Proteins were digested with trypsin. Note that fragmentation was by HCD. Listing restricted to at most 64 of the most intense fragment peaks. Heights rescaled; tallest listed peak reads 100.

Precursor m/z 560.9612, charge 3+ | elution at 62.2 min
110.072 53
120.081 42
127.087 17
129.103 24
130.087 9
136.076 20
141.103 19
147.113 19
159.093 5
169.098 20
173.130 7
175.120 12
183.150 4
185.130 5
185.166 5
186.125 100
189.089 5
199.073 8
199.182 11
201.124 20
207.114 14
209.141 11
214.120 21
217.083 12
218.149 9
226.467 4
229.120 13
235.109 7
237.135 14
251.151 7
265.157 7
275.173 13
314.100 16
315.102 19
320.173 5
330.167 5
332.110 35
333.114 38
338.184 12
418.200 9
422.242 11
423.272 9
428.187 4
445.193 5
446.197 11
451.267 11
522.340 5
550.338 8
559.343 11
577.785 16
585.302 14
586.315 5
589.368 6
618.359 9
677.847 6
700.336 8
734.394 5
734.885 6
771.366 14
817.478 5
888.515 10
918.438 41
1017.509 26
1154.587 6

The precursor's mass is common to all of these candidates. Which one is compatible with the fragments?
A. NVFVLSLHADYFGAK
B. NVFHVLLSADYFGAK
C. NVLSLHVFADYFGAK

Selected: C, NVLSLHVFADYFGAK. Matched b and y ion counts: 9 for A, 9 for B and 13 for C.

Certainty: 99%
Fragment assignments: immonium H (110.07), immonium F (120.08), y(1)-H2O (129.10), y(1)-NH3 (130.09), immonium Y (136.08), y(1) (147.11), a(2) (186.13), y(2)-NH3 (201.12), internal-HV-CO (209.14), b(2) (214.12), y(2) (218.15), internal-HV (237.14), internal-LH (251.15), y(3) (275.17), internal-SLH-H2O (320.17), internal-SLH (338.18), y(4) (422.24), internal-LSLH (451.27), y(10)(2+) (577.79), y(5) (585.30), y(12)(2+) (677.85), y(6) (700.34), y(13)(2+) (734.39), y(7) (771.37), y(8) (918.44), y(9) (1017.51)